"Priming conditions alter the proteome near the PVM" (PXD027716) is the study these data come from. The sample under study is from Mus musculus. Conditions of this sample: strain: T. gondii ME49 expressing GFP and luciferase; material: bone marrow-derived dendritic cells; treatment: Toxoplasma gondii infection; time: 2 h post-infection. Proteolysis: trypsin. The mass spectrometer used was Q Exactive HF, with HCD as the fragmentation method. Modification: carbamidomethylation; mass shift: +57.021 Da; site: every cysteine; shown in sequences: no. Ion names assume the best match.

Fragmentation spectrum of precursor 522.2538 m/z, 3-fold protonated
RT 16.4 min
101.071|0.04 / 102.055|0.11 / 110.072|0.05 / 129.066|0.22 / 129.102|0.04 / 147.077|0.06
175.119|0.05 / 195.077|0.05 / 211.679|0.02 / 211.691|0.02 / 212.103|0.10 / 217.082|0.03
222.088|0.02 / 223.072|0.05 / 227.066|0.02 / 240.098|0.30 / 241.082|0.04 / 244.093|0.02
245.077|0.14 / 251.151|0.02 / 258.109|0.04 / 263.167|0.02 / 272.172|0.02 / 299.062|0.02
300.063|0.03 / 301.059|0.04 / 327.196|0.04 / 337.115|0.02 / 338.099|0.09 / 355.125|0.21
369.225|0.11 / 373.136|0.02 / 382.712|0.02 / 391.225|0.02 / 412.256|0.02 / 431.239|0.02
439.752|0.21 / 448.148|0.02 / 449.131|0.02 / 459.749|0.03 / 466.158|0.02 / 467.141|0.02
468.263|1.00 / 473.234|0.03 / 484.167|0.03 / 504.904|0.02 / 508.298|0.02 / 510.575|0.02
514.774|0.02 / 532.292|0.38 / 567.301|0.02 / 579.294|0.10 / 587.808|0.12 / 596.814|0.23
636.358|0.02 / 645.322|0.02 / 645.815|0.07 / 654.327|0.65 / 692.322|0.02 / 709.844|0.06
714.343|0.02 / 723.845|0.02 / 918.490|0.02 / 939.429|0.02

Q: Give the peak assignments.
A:
175.119	y1
272.172	y2
369.225	y3
263.167	y4 2+
327.196	y5 2+
391.225	y6 2+
439.752	y7 2+
468.263	y8 2+
532.292	y9 2+
596.814	y10 2+
654.327	y11 2+
258.109	b2
373.136	b3
508.298	y4-NH3
636.358	y5-NH3
382.712	y6-NH3 2+
431.239	y7-NH3 2+
918.490	y8-NH3
459.749	y8-NH3 2+
587.808	y10-H2O 2+
645.322	y11-H2O 2+
645.815	y11-NH3 2+
709.844	y12-NH3 2+
240.098	b2-H2O
241.082	b2-NH3
355.125	b3-H2O
484.167	b4-H2O
102.055	a1
217.082	internal DE-CO
227.066	internal DE-H2O
244.093	internal QD
245.077	internal DE
101.071	imm Q

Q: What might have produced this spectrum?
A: EQDEQGPQQRPPR (99%)

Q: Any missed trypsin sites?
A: Missed cleavages: none.

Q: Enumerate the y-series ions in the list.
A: y1, y2, y3, y4, y5, y6, y7, y8, y9, y10 and y11.